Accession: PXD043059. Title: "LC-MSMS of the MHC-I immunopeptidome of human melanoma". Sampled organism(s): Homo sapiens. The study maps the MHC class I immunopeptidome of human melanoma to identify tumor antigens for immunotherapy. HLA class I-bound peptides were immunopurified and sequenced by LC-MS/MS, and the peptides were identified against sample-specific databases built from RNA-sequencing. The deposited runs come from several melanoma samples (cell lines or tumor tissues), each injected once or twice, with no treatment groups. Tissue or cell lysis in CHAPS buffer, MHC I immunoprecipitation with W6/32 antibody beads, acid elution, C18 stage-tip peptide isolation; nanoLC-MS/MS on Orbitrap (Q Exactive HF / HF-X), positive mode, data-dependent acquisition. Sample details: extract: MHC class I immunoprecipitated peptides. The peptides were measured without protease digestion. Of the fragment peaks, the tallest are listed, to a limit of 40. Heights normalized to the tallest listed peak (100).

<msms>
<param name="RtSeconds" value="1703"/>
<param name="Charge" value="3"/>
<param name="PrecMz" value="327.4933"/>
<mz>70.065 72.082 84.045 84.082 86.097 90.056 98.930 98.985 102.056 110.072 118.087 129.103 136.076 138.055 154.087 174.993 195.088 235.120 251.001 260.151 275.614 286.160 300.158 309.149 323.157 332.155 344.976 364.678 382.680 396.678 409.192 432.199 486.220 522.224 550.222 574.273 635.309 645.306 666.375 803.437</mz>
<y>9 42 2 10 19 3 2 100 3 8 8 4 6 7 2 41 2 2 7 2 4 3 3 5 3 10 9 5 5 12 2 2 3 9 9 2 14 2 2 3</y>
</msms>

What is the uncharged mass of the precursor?
979.458 Da, found by subtracting 1.00728 from the m/z and multiplying the difference by 3.

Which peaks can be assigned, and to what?
118.09,y1+
550.22,b5+
275.61,b5++
332.16,b6++
396.68,b7++
432.20,b8++
300.16,y3-H2O+
486.22,b5-CH4SO+
522.22,a5+
72.08,Imm-V
84.05,Imm-E-H2O
86.10,Imm-L/I
102.06,Imm-E
110.07,Imm-H

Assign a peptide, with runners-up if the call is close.
AM[Oxidation]HGHLEAV
ID confidence: 99%
Lower-ranked matches: n/a

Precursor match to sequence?
Compared with the calculated m/z (327.4921), the error amounts to +3.6 ppm.